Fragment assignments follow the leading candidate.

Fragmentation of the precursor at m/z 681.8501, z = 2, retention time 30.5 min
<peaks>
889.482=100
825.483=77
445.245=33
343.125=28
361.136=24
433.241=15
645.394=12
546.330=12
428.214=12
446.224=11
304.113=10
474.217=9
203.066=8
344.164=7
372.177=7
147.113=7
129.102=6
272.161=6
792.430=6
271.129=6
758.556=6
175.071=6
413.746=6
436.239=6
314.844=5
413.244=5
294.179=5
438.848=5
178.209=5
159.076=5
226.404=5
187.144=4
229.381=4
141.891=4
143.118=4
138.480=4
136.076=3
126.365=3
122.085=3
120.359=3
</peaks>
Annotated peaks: 147.113 y(1) +K, 433.241 y(4) +SQA, 546.330 y(5) +I, 645.394 y(6) +V, 792.430 y(7) +M(+15.99), 889.482 y(8) +P, 445.245 y(8) 2+, 203.066 b(2) +SD, 304.113 b(3) +T, 361.136 b(4) +G, 474.217 b(5) +I, 129.102 y(1)-H2O, 825.483 y(8)-CH4SO, 413.244 y(8)-CH4SO 2+, 436.239 y(8)-H2O 2+, 343.125 b(4)-H2O, 175.071 a(2), 446.224 a(5), 159.076 int. TG, 272.161 int. TGI, 344.164 int. PM(+15.99)V, 413.746 y(8)-CH4SO 2+ 13C
Putative peptide: SDTGIPM(+15.99)VISQAK (0.99)
Modifications: oxidation on M7
Theoretical neutral mass: 1361.6861 Da
Matched intensity: 82%
Precursor neutral mass: 1361.686 Da
Stretches of unproven order: S1-D2, S10-A12

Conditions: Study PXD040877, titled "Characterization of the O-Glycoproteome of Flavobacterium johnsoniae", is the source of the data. Sample origin: Flavobacterium johnsoniae UW101. Recorded for this sample: strain: UW101; extract: SDS-PAGE gel bands, trypsin digest. The proteins had been digested by trypsin. Mass spectrometer: Orbitrap Fusion Lumos.